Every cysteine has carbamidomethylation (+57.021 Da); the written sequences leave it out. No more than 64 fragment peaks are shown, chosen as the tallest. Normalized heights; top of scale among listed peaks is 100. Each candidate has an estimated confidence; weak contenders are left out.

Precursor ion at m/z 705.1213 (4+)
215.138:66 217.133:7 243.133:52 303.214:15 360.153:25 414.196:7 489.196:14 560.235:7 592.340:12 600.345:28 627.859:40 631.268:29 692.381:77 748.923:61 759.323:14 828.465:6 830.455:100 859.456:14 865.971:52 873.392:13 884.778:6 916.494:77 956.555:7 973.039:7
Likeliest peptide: IEPFDEAALTAYLEAAGVKVEPAEKR (high)
Mods: none | Formula: C127H201N31O41 | Monoisotopic mass: 2816.4596 Da | Precursor mass error: -1.3 ppm | Intensity explained: 94% | Bond coverage: 13 of 25 | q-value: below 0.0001 | Taxon: Pseudomonas putida | Precursor neutral mass: 2816.456 Da
Peak annotations: 303.214 y2; 600.345 y5; 828.465 y7; 956.555 y8; 592.340 y11 2+; 627.859 y12 2+; 692.381 y13 2+; 748.923 y14 2+; 830.455 y15 2+; 865.971 y16 2+; 916.494 y17 2+; 973.039 y18 2+; 243.133 b2; 873.392 b8; 215.138 a2; 360.153 int. PFD; 489.196 int. EPFD; 560.235 int. PFDEA; 631.268 int. PFDEAA

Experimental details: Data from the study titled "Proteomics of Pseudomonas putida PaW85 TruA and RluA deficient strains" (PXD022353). Sample from Pseudomonas putida KT2440. The sample: strain: PaW85 (KT2440 isogenic); material: whole cells; genotype: truA deletion; medium: M9 glucose + casamino acids; time: mid-log phase. Digestion enzyme: trypsin. Source instrument: LTQ Orbitrap XL.